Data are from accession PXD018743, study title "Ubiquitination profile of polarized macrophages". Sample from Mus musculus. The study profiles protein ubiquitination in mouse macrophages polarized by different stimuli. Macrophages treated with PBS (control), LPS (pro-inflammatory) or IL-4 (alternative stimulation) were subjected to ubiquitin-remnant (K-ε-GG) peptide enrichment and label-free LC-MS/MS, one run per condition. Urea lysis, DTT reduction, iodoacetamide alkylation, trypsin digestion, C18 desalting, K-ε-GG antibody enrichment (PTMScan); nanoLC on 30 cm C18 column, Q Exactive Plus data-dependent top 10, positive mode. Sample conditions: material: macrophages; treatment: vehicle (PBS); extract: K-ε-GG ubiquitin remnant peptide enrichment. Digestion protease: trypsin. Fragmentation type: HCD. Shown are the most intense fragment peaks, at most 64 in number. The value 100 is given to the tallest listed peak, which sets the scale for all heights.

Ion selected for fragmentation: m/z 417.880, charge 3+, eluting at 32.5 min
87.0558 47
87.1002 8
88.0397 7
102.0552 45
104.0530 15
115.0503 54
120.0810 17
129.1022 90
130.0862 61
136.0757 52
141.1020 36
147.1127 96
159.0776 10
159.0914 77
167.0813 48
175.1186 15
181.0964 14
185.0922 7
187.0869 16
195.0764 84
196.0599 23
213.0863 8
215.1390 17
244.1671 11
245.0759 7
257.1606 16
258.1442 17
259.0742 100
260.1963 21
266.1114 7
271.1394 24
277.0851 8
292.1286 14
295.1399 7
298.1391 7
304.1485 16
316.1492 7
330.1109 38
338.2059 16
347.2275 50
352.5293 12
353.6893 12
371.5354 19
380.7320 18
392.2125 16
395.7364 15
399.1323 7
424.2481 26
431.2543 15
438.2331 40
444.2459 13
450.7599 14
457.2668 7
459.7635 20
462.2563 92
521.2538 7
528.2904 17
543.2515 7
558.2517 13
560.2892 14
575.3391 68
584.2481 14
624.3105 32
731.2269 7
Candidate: EM(+15.99)ASK(+114.04)LDSLK, almost certain
PTMs: oxidation on M2 and a diglycine remnant of ubiquitin on K5
Elemental formula: C51H90N14O20S
Calculated mass: 1250.6177 Da
Share of listed intensity explained: 42%
Bond coverage: 6 of 9
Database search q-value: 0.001
Protein: E3 ubiquitin-protein ligase RNF213 (Rnf213, E9Q555)
Residues: 1195-1204
Observed mass: 1250.618 Da
Order taken from the database: E1-M2, A3-K5
Fragment annotation: {"88.0397": "imm D", "102.0552": "a1", "104.0530": "imm M", "129.1022": "y1-H2O", "130.0862": "y1-NH3", "147.1127": "y1", "213.0863": "b2-CH4SO", "259.0742": "b2-H2O", "260.1963": "y2", "277.0851": "b2", "298.1391": "int(LDS-H2O)", "316.1492": "int(LDS)", "330.1109": "b3-H2O", "347.2275": "y3", "444.2459": "y4-H2O", "462.2563": "y4", "575.3391": "y5"}